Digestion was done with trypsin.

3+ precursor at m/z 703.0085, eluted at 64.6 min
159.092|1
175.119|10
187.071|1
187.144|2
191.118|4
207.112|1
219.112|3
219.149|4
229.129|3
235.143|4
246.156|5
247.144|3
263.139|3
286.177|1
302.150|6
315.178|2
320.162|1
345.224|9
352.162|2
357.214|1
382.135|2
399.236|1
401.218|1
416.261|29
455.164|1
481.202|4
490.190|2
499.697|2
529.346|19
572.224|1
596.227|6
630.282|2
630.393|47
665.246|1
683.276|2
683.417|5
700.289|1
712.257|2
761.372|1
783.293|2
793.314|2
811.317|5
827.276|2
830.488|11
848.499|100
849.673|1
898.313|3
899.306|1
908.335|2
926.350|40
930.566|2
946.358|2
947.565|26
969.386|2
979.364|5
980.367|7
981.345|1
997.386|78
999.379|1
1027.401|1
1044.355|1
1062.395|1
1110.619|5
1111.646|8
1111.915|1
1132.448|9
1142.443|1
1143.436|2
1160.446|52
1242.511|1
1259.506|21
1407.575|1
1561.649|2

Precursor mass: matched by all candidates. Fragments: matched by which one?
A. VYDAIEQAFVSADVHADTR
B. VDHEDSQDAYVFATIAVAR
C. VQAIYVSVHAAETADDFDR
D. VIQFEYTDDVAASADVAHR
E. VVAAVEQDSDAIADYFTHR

VDHEDSQDAYVFATIAVAR, candidate B. Compare the matched b and y ions: 2 for A, 17 for B, 2 for C, 1 for D and 1 for E.

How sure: very high, 99%
Explained peaks:
175.12  y1 +R
246.16  y2 +A
345.22  y3 +V
416.26  y4 +A
529.35  y5 +I
630.39  y6 +T
848.50  y8 +FA
947.57  y9 +V
1110.62  y10 +Y
352.16  b3 +VDH
481.20  b4 +E
596.23  b5 +D
811.32  b7 +SQ
926.35  b8 +D
997.39  b9 +A
1160.45  b10 +Y
1259.51  b11 +V
229.13  y2-NH3
399.24  y4-NH3
683.42  y7-H2O
830.49  y8-H2O
665.25  b6-H2O
793.31  b7-H2O
908.34  b8-H2O
455.16  b8-NH3^2
979.36  b9-H2O
980.37  b9-NH3
490.19  b9-H2O^2
1142.44  b10-H2O
1561.65  b14-NH3
969.39  a9
1132.45  a10
187.07  internal DA
191.12  internal FA-CO
219.11  internal FA
219.15  internal VF-CO
235.14  internal YV-CO
247.14  internal VF
263.14  internal YV
286.18  internal ATI
302.15  internal FAT-H2O
320.16  internal FAT
357.21  internal ATIA
382.14  internal DHE
1143.44  b10-H2O 13C